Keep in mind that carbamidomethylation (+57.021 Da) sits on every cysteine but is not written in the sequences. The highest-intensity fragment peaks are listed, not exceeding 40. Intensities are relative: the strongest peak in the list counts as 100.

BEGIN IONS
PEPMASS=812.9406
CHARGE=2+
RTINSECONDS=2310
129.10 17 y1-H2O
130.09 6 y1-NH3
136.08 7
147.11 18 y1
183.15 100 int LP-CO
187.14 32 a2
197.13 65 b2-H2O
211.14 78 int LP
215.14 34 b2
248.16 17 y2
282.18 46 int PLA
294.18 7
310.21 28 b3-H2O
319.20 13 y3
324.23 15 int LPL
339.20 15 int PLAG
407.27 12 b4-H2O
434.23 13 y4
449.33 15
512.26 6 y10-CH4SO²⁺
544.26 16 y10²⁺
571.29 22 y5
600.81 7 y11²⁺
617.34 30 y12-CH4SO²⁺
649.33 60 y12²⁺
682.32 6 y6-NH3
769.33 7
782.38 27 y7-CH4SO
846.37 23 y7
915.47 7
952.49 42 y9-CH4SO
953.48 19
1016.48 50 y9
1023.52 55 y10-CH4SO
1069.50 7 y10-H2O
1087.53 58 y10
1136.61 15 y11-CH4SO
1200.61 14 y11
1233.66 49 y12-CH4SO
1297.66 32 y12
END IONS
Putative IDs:
1. LTLPLAGIM(+15.99)QHDATK, probability 0.99
Molecular formula: C71H121N19O22S
Monoisotopic mass: 1623.8654 Da
Precursor error: +0.7 ppm
Backbone bonds with an ion: 11 of 14
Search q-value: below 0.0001
Residues the ladder does not order: L1-T2, G7-I8, M9-Q10

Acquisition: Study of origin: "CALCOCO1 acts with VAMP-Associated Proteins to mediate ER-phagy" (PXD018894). organism=Homo sapiens. Experimental condition: strain: Flp-In T-REx HEK293; material: cell lysate; genotype: stable expression of EGFP-CALCOCO1; treatment: bait: EGFP-CALCOCO1; extract: GFP immunoprecipitate. The sample was digested using trypsin. Fragmentation: HCD; instrument: Q Exactive.